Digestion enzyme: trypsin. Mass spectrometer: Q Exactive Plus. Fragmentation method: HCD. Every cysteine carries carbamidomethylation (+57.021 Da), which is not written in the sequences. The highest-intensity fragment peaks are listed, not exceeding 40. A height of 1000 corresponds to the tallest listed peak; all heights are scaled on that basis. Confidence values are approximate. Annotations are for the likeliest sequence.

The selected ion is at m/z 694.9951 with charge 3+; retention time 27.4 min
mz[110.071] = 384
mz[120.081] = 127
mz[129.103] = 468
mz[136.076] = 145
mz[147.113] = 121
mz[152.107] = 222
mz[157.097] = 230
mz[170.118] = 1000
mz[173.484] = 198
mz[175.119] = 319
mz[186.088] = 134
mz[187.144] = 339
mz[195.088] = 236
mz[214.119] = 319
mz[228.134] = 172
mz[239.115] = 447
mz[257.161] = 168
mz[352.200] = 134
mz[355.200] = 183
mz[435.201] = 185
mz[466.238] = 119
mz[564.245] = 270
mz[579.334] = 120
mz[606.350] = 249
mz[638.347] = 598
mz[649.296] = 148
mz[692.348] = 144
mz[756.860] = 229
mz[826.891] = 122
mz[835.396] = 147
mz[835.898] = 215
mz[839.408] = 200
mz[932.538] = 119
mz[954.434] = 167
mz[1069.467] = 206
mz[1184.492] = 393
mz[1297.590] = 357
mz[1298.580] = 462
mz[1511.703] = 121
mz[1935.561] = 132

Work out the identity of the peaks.
  120.08 F immonium
  129.10 a2
  157.10 b2
  175.12 y1
  186.09 internal GGA
  214.12 b3
  435.20 y3
  564.25 y4
  649.30 y10++
  692.35 y5
  826.89 y13-NH3++
  835.40 y13++
  835.90 y13++ iso1
  839.41 y6
  954.43 y7
  1069.47 y8
  1184.49 y9
  1297.59 y10
  1511.70 y11

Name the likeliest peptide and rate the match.
VGGAEGTK[hydroxyisobutyryl]LDDDFKEMER, 90%

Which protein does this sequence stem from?
Endophilin-A1 (Sh3gl2, Q62420), residues 21 to 38.

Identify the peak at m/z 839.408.
Ion y6 is the peak at m/z 839.408: the last 6 residues (FKEMER), charge 1+.